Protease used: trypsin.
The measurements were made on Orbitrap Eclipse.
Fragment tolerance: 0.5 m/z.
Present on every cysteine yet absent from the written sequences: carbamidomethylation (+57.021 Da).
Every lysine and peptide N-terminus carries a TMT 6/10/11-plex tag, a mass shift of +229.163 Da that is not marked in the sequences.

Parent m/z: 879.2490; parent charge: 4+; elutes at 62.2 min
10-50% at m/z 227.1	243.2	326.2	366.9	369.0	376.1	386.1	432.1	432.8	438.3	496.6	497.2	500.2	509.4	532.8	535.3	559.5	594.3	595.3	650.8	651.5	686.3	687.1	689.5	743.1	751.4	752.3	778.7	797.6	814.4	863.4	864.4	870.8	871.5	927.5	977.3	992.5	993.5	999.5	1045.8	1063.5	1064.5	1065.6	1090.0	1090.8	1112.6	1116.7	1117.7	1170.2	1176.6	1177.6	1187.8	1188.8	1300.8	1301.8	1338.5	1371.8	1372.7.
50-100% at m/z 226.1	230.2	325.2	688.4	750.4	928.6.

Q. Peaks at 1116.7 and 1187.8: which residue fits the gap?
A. The gap equals 71.1 and corresponds to alanine (A), which has a residue mass of 71.0.

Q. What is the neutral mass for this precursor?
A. Take the m/z, subtract 1.00728, multiply what remains by 4, and you get 3512.967 Da.

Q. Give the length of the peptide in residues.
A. It has 27 residues.

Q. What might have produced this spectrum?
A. M[Oxidation]SASQLEALCPQVINAALALAAKPQSK (99%)

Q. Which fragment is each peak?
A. y4 688.4; b5 750.4; y4 iso1 689.5; b8 1063.5; y17++ 1090.0; b3 535.3; y11++ 778.7; b5 iso1 751.4; b7 992.5; b8 iso1 1064.5; y13++ 871.5; y6 1116.7; y7 1187.8; y10++ 743.1; b6 863.4; y14++ 927.5; y5 1045.8; b9 1176.6; b7 iso1 993.5; y8 1300.8; y9 1371.8; y6 iso1 1117.7; y8 iso1 1301.8; y9 iso1 1372.7; a4 or y7++ 594.3; y15++ 977.3

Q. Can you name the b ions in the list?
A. b3, b5, b6, b7, b8 and b9.

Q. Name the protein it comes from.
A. Catenin alpha-1 (Ctnna1, P26231), residues 452 to 478.